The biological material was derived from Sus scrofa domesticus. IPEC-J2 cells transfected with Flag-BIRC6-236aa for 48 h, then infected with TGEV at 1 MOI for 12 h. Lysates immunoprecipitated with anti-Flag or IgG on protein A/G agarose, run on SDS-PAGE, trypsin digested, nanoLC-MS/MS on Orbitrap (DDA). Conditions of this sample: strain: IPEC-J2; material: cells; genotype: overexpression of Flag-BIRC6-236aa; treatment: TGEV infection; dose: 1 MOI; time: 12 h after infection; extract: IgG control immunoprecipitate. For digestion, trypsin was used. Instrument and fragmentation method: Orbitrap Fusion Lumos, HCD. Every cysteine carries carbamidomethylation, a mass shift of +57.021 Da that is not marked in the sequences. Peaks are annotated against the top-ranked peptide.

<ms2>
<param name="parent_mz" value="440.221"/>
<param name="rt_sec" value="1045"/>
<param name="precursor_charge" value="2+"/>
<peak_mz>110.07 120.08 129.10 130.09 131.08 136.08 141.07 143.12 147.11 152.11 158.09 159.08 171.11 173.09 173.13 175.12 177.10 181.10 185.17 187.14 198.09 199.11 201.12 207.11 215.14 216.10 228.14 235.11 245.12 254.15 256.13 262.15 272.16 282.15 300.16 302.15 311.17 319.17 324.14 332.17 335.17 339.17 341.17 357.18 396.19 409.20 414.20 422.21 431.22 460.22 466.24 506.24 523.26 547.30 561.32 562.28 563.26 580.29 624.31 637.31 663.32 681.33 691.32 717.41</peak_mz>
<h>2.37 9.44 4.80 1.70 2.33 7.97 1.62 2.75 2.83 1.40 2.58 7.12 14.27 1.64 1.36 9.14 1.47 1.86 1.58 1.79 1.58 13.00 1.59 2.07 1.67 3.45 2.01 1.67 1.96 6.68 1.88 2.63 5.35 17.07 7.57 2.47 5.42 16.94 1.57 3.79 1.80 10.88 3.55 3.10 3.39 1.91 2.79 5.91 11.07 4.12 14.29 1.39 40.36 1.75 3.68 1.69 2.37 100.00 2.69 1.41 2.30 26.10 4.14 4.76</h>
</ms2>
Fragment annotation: y1 +R 175.12; y2 +S 262.15; y3 +G 319.17; y4 +F 466.24; y5 +G 523.26; y6 +G 580.29; y7 +T 681.33; y7 2+ 341.17; b2 +[+27.9949]-GL 199.11; b3 +T 300.16; b4 +G 357.18; b5 +G 414.20; y1-NH3 158.09; y2-NH3 245.12; y3-NH3 302.15; y5-NH3 506.24; y6-H2O 562.28; y6-NH3 563.26; y7-H2O 663.32; y7-H2O 2+ 332.17; b2-H2O 181.10; b3-H2O 282.15; b4-H2O 339.17; b5-H2O 396.19; a2 171.11; a3 272.16; parent-H2O 2+ 431.22; TG-CO internal 131.08; TG-H2O internal 141.07; TG internal 159.08; LT-CO internal 187.14; TGG-H2O internal 198.09; LT internal 215.14; TGG internal 216.10; immonium F 120.08
Putative peptide: [+27.9949]-GLTGGFGSR
P(correct): 85%
Also possible: none
Molecular formula: C37H58N12O13 | Monoisotopic mass: 878.4246 Da | Cleavages seen: 7 of 8 | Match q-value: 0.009